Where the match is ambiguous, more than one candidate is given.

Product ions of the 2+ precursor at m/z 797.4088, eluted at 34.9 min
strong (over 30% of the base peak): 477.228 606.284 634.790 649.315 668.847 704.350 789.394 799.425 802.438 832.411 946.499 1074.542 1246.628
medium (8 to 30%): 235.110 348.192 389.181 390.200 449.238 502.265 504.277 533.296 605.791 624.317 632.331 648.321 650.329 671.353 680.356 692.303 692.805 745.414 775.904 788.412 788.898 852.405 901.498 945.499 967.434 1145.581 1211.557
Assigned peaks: 390.20 = y3 | 477.23 = y4 | 704.35 = y6 | 832.41 = y7 | 945.50 = y8 | 1074.54 = y9 | 1145.58 = y10 | 1246.63 = y11 | 680.36 = y12²⁺ | 235.11 = b2 | 348.19 = b3 | 449.24 = b4 | 649.32 = b6 | 671.35 = y12-H2O²⁺ | 502.27 = b5-H2O | 788.41 = precursor-H2O²⁺ | 788.90 = precursor-NH3²⁺ | 789.39 = precursor-NH3²⁺ iso1 | 946.50 = y8 iso1
Suggested sequence: YALTAEIQNLSNEK (firm, 99%)
Modifications: none | Chemical formula: C69H112N18O25 | Calculated mass: 1592.8046 Da | Error: -1.0 ppm | Share of listed intensity explained: 54% | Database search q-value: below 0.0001 | Observed mass: 1592.803 Da | Order not fixed by the main ion series: Y1-A2, N9-L10, N12-K14

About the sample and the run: Source organism: Flavobacterium sp. F52. Experimental condition: strain: DSM2064 (UW101); material: whole cells; medium: minimal A medium with xyloglucan. Digestion: trypsin. Mass spectrometer: Orbitrap Fusion.